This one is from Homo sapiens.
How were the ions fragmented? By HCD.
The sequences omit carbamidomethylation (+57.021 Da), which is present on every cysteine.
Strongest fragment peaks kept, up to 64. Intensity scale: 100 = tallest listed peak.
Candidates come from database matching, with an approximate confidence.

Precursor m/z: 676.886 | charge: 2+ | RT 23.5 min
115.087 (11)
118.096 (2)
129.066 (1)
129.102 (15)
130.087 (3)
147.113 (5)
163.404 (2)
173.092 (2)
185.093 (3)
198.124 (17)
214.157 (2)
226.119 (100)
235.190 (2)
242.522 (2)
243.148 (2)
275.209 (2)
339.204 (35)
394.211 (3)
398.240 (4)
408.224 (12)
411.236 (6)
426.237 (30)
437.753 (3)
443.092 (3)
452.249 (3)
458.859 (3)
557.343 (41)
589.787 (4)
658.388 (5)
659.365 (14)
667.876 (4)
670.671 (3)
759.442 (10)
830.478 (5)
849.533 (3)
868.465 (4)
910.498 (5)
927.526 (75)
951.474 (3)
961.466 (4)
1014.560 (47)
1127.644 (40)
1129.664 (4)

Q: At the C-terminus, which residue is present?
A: Lysine (K)

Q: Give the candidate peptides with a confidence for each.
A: PQLSPATTPANKK
Conf.: high, 99%
Alternative assignments: nothing close

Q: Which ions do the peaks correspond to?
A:
ion	m/z
y1	147.113
y2	275.209
y5	557.343
y6	658.388
y7	759.442
y8	830.478
y9	927.526
y10	1014.560
y11	1127.644
b2	226.119
b3	339.204
b4	426.237
y1-H2O	129.102
y1-NH3	130.087
y9-NH3	910.498
b4-H2O	408.224
a2	198.124
a4	398.240
precursor-H2O++	667.876
internal-AT	173.092
internal-SP	185.093
internal-NK	243.148
internal-PANK	411.236

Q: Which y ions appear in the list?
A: y1, y2, y5, y6, y7, y8, y9, y10 and y11.

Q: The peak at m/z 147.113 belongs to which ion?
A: It is y1 at m/z 147.113: the last residue (K), charge 1+.

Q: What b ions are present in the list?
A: b2, b3 and b4.

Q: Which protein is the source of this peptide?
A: GTPase-activating protein and VPS9 domain-containing protein 1 (GAPVD1, Q14C86), residues 463 to 475.